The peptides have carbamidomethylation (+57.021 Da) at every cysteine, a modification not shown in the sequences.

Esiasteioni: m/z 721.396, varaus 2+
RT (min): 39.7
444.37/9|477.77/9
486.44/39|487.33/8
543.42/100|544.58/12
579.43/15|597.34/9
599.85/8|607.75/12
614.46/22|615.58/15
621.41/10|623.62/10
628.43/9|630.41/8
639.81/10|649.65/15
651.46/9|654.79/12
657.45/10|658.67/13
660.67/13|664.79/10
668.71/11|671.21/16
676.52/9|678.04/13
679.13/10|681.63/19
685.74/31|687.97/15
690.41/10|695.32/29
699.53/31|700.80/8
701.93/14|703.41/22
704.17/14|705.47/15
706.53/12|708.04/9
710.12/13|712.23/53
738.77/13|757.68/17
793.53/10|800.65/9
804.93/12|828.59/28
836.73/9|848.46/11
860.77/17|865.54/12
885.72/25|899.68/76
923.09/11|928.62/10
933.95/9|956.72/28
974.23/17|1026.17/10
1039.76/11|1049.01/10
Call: IVCAIEAAAGPITR - 99%
Modified residues: only the fixed ones
Formula: C62H108N18O19S
Calculated mass: 1440.7759 Da
Explained intensity: 41%
Backbone bonds with an ion: 6 of 13
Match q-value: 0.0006
Precursor neutral mass: 1440.777 Da
Peak identities:
444.37  b4
486.44  y4
487.33  y4 13C
543.42  y5
544.58  y5 13C
614.46  y6
685.74  y7
712.23  p-H2O²⁺
757.68  b7
828.59  b8
885.72  y9
899.68  b9
956.72  b10

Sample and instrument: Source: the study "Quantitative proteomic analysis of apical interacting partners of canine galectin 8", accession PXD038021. The sample material stems from Canis lupus familiaris. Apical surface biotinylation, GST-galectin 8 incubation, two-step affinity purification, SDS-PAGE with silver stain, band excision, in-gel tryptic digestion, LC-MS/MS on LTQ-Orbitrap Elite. Sample conditions: treatment: GST-galectin 8 pull-down; extract: apical biotinylation and two-step affinity purification. Proteins were digested with trypsin. Instrument: LTQ Orbitrap Elite, CID. Fragments were measured at unit resolution, so match them within 0.5 m/z.